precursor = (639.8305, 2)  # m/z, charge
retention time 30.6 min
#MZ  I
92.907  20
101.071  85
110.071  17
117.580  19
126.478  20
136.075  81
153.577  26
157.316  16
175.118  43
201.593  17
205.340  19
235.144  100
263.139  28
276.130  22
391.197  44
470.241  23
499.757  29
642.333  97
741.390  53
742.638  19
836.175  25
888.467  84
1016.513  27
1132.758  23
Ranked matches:
- YVQFVTATGHR [high, 99%]
PTMs: none
Precursor error: -4.1 ppm
Matched intensity: 76%
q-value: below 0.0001
Precursor neutral mass: 1277.646 Da
Order not fixed by the main ion series: Y1-V2, T6-A7, T8-H10
Ion assignments: 101.071 (Imm-Q), 110.071 (Imm-H), 136.075 (Imm-Y), 175.118 (y1), 235.144 (a2), 263.139 (b2), 391.197 (b3), 470.241 (y4), 499.757 (y9-H2O^2), 642.333 (y6), 741.390 (y7), 888.467 (y8), 1016.513 (y9)

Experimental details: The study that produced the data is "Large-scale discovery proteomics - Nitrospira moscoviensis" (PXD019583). Organism of origin: Nitrospira moscoviensis. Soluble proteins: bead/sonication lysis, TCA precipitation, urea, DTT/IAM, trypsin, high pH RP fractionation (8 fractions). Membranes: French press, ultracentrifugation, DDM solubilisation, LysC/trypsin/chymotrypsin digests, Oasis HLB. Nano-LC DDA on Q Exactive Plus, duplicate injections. The sample: run type: fraction series; strain: M-1; genome: NZ_CP011801.1; material: cells; medium: NOB mineral salts medium with nitrite; setting: membrane bioreactor, steady state; extract: soluble protein fraction, high pH reversed-phase fractionated; fraction: high pH fraction 6. The protease used was trypsin.